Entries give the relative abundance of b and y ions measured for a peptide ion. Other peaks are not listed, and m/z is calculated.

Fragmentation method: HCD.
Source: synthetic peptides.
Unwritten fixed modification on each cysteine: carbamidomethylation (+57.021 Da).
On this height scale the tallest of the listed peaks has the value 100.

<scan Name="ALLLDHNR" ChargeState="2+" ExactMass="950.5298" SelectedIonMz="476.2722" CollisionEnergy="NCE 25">
<mass_to_charge>777.425 767.416 663.382 654.332 541.248 526.324 440.754 426.221 411.297 384.212 327.670 298.213 289.162 271.128 185.128 175.119</mass_to_charge>
<rel>2 74 3 81 55 3 23 29 4 100 16 38 7 3 48 3</rel>
<ion>"b7" "y6" "b6" "y5" "y4" "b5" "y7^2" "y3" "b4" "y6^2" "y5^2" "b3" "y2" "y4^2" "b2" "y1"</ion>
</scan>

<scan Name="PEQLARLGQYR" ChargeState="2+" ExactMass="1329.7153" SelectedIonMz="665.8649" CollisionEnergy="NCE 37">
<mass_to_charge>1233.670 1156.611 1104.627 993.548 865.489 863.485 808.468 792.448 695.383 636.346 617.339 578.809 552.817 539.282 523.262 497.277 488.788 468.245 466.241 433.248 432.246 396.727 355.161 338.182 227.103 175.119</mass_to_charge>
<rel>1 15 2 19 9 3 4 4 18 58 16 3 100 7 41 7 10 15 5 1 6 3 97 13 86 85</rel>
<ion>"y10" "b10" "y9" "b9" "b8" "y7" "b7" "y6" "b6" "y5" "y10^2" "b10^2" "y9^2" "b5" "y4" "b9^2" "y8^2" "b4" "y3" "b8^2" "y7^2" "y6^2" "b3" "y2" "b2" "y1"</ion>
</scan>

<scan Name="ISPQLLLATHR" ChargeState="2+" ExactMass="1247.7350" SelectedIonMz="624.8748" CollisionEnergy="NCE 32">
<mass_to_charge>1135.658 1048.626 951.573 823.515 710.431 652.403 597.347 568.333 539.319 524.817 484.263 476.290 426.235 413.226 312.178 201.123 175.119</mass_to_charge>
<rel>1 15 9 37 30 2 28 18 5 100 19 4 5 9 3 8 8</rel>
<ion>"y10" "y9" "y8" "y7" "y6" "b6" "y5" "y10^2" "b5" "y9^2" "y4" "y8^2" "b4" "y3" "y2" "b2" "y1"</ion>
</scan>

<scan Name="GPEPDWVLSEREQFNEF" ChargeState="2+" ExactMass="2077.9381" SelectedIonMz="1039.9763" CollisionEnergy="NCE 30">
<mass_to_charge>1795.829 1698.776 1670.781 1583.749 1523.713 1397.670 1395.654 1298.601 1266.611 1185.517 1098.485 1011.466 969.442 957.437 898.418 894.436 892.916 835.894 781.352 762.360 699.338 684.299 682.283 556.240 496.204 409.172 381.177 295.129 284.124 166.086 155.081</mass_to_charge>
<rel>21 5 3 20 6 41 5 100 3 76 16 3 19 5 18 10 4 4 20 2 3 3 19 5 21 8 6 6 71 4 62</rel>
<ion>"y14" "y13" "b14" "y12" "b13" "y11" "b12" "y10" "b11" "y9" "y8" "y16^2" "y7" "b16^2" "y14^2" "b8" "b15^2" "b14^2" "b7" "b13^2" "y11^2" "y5" "b6" "y4" "b5" "y3" "b4" "y2" "b3" "y1" "b2"</ion>
</scan>

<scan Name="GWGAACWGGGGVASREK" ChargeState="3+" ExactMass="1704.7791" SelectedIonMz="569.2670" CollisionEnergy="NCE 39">
<mass_to_charge>1263.590 1103.559 917.480 860.458 803.437 746.416 731.846 703.336 689.394 667.817 632.299 590.326 552.283 519.289 459.244 432.257 430.733 402.222 373.711 372.167 301.130 244.108 147.113</mass_to_charge>
<rel>6 39 100 35 17 12 8 5 6 6 14 38 14 16 8 4 3 3 2 4 16 35 18</rel>
<ion>"y12" "y11" "y10" "y9" "y8" "y7" "y15^2" "y14^2" "y6" "y13^2" "y12^2" "y5" "y11^2" "y4" "y10^2" "y3" "y9^2" "y8^2" "y7^2" "b4" "b3" "b2" "y1"</ion>
</scan>

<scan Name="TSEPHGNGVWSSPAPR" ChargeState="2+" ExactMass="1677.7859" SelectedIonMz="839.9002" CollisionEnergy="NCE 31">
<mass_to_charge>1361.671 1264.618 1127.559 1070.538 1065.475 956.495 879.396 800.405 789.376 780.327 745.860 723.306 681.339 632.813 614.326 609.263 552.241 527.294 440.262 272.172 189.087 175.119</mass_to_charge>
<rel>7 12 52 14 3 19 9 26 3 3 3 4 100 25 16 3 4 12 12 4 4 1</rel>
<ion>"y13" "y12" "y11" "y10" "b10" "y9" "b9" "y7" "y15^2" "b8" "y14^2" "b7" "y13^2" "y12^2" "y6" "b6" "b5" "y5" "y4" "y2" "b2" "y1"</ion>
</scan>

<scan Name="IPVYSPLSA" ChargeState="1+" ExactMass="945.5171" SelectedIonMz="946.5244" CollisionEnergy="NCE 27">
<mass_to_charge>857.477 833.440 770.445 736.388 657.361 637.319 560.308 474.256 473.276 387.224 310.213 290.171 211.144 177.087</mass_to_charge>
<rel>12 28 28 2 18 19 100 44 28 98 19 3 35 2</rel>
<ion>"b8" "y8" "b7" "y7" "b6" "y6" "b5" "y5" "b4" "y4" "b3" "y3" "b2" "y2"</ion>
</scan>

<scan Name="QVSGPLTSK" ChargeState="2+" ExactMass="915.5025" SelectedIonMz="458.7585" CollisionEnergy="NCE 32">
<mass_to_charge>788.451 770.404 689.383 602.351 545.329 448.277 345.195 335.193 301.679 273.168 234.145 228.134 147.113</mass_to_charge>
<rel>7 2 100 30 40 11 5 47 7 37 30 8 20</rel>
<ion>"y8" "b8" "y7" "y6" "y5" "y4" "y7^2" "y3" "y6^2" "y5^2" "y2" "b2" "y1"</ion>
</scan>

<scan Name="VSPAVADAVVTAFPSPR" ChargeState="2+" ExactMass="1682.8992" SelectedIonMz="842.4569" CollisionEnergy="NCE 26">
<mass_to_charge>1497.806 1400.753 1329.716 1230.648 1228.657 1159.611 1081.589 1044.584 1010.552 973.547 909.504 874.478 810.436 792.923 775.410 749.407 711.367 674.362 640.330 603.325 525.303 456.257 454.266 359.204 355.198 284.160 272.172 187.108</mass_to_charge>
<rel>4 4 15 56 5 35 4 18 2 29 8 46 20 5 35 100 16 17 4 34 9 39 16 3 19 2 3 3</rel>
<ion>"y15" "y14" "y13" "y12" "b13" "y11" "b12" "y10" "b11" "y9" "b10" "y8" "b9" "y16^2" "y7" "y15^2" "b8" "y6" "b7" "y5" "b6" "y4" "b5" "y3" "b4" "b3" "y2" "b2"</ion>
</scan>

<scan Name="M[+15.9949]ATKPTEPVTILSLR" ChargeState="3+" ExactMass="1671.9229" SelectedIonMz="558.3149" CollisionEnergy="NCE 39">
<mass_to_charge>1225.715 898.572 801.519 775.365 702.451 646.323 601.403 545.275 488.319 449.790 448.222 436.713 388.186 375.235 320.127 288.203 219.080 175.119</mass_to_charge>
<rel>2 18 16 15 100 2 30 1 55 2 2 7 2 23 6 6 21 26</rel>
<ion>"y11" "y8" "y7" "b7" "y6" "b6" "y5" "b5" "y4" "y8^2" "b4" "b8^2" "b7^2" "y3" "b3" "y2" "b2" "y1"</ion>
</scan>

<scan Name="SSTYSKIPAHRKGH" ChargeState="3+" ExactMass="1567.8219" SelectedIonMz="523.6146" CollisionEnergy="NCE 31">
<mass_to_charge>935.483 915.527 802.443 767.393 741.402 705.390 697.886 654.309 647.362 634.353 565.831 536.775 522.315 497.294 458.267 439.182 401.725 317.680 276.119 249.151 175.071</mass_to_charge>
<rel>11 7 82 14 13 7 86 5 94 14 100 6 24 40 30 4 54 26 8 4 25</rel>
<ion>"b9" "y8" "y7" "b7" "y13^2" "y6" "y12^2" "b6" "y11^2" "y5" "y10^2" "b10^2" "y9^2" "y4" "y8^2" "b4" "y7^2" "y5^2" "b3" "y4^2" "b2"</ion>
</scan>

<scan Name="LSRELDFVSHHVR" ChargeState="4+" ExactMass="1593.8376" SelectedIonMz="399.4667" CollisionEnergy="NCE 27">
<mass_to_charge>734.406 714.378 635.337 599.351 555.296 548.305 498.754 494.592 486.267 465.581 441.241 411.246 367.706 357.693 318.172 274.656 274.187 243.637 206.127 201.123 175.119</mass_to_charge>
<rel>2 5 15 2 2 7 11 100 6 6 16 15 12 3 17 7 5 1 5 3 7</rel>
<ion>"y6" "b6" "y5" "b5" "y9^2" "y4" "y8^2" "y12^3" "b4" "y11^3" "y7^2" "y3" "y6^2" "b6^2" "y5^2" "y4^2" "y2" "b4^2" "y3^2" "b2" "y1"</ion>
</scan>

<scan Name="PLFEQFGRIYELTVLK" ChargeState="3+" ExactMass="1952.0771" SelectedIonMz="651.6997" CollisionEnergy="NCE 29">
<mass_to_charge>928.519 871.977 865.503 798.443 797.917 747.393 733.922 702.440 690.851 669.893 626.330 615.314 596.358 573.397 544.798 488.256 487.255 460.313 359.265 358.213 260.197 211.144 147.113</mass_to_charge>
<rel>33 100 2 23 4 4 13 1 9 5 2 1 3 3 2 4 2 2 3 5 13 31 12</rel>
<ion>"y15^2" "y14^2" "y7" "y13^2" "b13^2" "b12^2" "y12^2" "y6" "b11^2" "y11^2" "b10^2" "b5" "y10^2" "y5" "b9^2" "b8^2" "b4" "y4" "y3" "b3" "y2" "b2" "y1"</ion>
</scan>